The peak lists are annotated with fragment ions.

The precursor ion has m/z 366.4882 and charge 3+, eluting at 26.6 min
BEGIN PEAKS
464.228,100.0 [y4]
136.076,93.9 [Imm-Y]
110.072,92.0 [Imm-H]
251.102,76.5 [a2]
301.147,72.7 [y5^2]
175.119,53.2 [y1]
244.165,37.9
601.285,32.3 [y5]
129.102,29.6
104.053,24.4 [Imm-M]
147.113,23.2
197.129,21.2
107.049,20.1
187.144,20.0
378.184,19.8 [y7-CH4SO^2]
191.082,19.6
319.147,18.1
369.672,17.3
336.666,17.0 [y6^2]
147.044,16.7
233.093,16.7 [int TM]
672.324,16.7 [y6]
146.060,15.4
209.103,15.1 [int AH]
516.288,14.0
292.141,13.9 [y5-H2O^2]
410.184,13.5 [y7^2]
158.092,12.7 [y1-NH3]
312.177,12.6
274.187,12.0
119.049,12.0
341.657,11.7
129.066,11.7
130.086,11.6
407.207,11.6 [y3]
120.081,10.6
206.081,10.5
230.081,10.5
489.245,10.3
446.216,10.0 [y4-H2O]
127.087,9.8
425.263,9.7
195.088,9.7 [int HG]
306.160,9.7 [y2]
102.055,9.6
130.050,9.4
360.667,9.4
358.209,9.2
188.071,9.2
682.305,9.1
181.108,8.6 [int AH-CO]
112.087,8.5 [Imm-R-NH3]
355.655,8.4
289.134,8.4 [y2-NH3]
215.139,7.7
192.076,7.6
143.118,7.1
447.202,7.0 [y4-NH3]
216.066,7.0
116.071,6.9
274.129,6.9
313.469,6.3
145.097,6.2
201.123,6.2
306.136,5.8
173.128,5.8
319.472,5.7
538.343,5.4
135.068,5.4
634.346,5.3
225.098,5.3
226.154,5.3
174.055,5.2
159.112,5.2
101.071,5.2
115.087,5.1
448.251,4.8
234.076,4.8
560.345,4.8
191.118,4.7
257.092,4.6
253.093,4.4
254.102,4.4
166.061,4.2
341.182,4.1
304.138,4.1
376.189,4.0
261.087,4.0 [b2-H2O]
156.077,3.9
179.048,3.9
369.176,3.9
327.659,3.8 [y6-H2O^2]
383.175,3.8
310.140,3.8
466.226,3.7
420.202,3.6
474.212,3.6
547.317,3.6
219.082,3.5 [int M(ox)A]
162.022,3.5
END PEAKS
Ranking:
#1 DYM(ox)AHGTMR (0.99)
Modified residues: oxidation on M3; Formula: C44H68N14O15S2; Theoretical neutral mass: 1096.4430 Da; Mass error: -0.2 ppm; Share of listed intensity explained: 53%; Backbone bonds with an ion: 7 of 8; Observed mass: 1096.443 Da; Residues whose order the peaks leave open: D1-Y2

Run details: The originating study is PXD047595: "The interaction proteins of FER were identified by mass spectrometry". Material from Arabidopsis thaliana was analysed. Sample conditions: genotype: FER-GFP transgenic; treatment: FER-GFP pull-down. Proteolysis: trypsin. Instrument = Q Exactive Plus; fragmentation = HCD.